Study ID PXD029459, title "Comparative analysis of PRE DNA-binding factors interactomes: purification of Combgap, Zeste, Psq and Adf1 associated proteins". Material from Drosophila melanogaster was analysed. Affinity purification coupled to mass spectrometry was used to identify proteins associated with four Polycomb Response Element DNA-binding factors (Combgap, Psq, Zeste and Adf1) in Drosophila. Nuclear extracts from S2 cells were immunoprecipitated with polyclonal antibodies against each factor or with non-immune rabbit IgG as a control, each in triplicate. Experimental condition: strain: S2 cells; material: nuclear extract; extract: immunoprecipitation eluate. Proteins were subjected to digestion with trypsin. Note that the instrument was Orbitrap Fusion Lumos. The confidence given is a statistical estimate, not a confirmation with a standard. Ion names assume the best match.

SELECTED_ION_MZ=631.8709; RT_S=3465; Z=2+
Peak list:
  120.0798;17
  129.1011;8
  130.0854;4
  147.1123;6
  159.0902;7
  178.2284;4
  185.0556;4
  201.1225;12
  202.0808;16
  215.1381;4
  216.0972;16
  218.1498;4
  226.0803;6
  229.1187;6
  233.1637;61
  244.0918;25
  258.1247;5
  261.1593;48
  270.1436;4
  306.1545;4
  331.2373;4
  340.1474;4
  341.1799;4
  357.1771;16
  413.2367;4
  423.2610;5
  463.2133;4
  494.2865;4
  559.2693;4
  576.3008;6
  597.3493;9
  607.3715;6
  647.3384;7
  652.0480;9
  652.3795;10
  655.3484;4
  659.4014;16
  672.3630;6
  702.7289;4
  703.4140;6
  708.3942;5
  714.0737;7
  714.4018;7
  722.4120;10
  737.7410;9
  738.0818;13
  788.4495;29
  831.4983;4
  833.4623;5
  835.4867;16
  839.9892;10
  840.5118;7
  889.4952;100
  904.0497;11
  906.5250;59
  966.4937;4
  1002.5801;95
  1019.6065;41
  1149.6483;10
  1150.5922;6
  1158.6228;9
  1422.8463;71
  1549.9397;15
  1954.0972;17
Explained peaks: 889.4952 (y8+); 1002.5801 (y9+); 233.1637 (a2+); 261.1593 (b2+); 788.4495 (y7+); 120.0798 (imm(F)); 659.4014 (y6+); 201.1225 (y2-NH3+); 1149.6483 (y10+); 129.1011 (y1-H2O+); 147.1123 (y1+); 218.1498 (y2+); 215.1381 (internal-IT); 130.0854 (y1-NH3+)
Ranking:
1. LFITESLQIAK, probability 0.99
Theoretical neutral mass: 1261.7282 Da | Mass error: -0.7 ppm | Explained intensity: 43% | Bonds covered: 7 of 10 | Source protein: Eukaryotic translation initiation factor 3 subunit H (eIF3h, Q9U9Q4) | Position in protein: 322-332 | Organism: Drosophila melanogaster
Apparently also in the isolation window: NEIALDIAYIK/2 at m/z 631.85, with 244.0918 (b2+); 357.1771 (b3+); 423.2610 (y3+); 835.4867 (y7+); 906.5250 (y8+); 1019.6065 (y9+)